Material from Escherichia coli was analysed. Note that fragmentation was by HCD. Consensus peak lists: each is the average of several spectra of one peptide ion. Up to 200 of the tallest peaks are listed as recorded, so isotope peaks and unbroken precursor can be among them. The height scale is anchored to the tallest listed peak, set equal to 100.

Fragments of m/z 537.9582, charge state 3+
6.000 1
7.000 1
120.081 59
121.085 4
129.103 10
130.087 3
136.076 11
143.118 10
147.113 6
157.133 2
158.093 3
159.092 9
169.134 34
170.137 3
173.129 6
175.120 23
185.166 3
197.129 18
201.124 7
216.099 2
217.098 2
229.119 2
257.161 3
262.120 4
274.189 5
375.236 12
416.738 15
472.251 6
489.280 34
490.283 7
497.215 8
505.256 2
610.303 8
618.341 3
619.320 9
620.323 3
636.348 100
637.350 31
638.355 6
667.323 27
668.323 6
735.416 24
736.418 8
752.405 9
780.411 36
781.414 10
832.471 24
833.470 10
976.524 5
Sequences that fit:
#1 GGTT[+43.0058]HLGLPVFNTVR [0.99]
Modifications: carbamylation on T4; Formula: C71H114N22O21; Share of listed intensity explained: 90%; Species: Escherichia coli
Peaks accounted for: 120.081: F immonium | 121.085: F immonium iso1 | 158.093: y1-NH3 | 169.134: PV-CO internal | 170.137: PV-CO internal iso1 | 173.129: TV-CO internal | 175.120: y1 | 197.129: PV internal | 201.124: TV internal | 216.099: b3 | 257.161: y2-NH3 | 262.120: FN internal | 274.189: y2 | 375.236: y3 | 416.738: y7++ | 472.251: y4-NH3 | 489.280: y4 | 490.283: y4 iso1 | 497.215: b5 | 610.303: b6 | 618.341: y5-H2O | 619.320: b12++ | 636.348: y5 | 637.350: y5 iso1 | 638.355: y5 iso2 | 667.323: b7 | 668.323: b7 iso1 | 735.416: y6 | 736.418: y6 iso1 | 752.405: a8 | 780.411: b8 | 781.414: b8 iso1 | 832.471: y7 | 833.470: y7 iso1 | 976.524: b10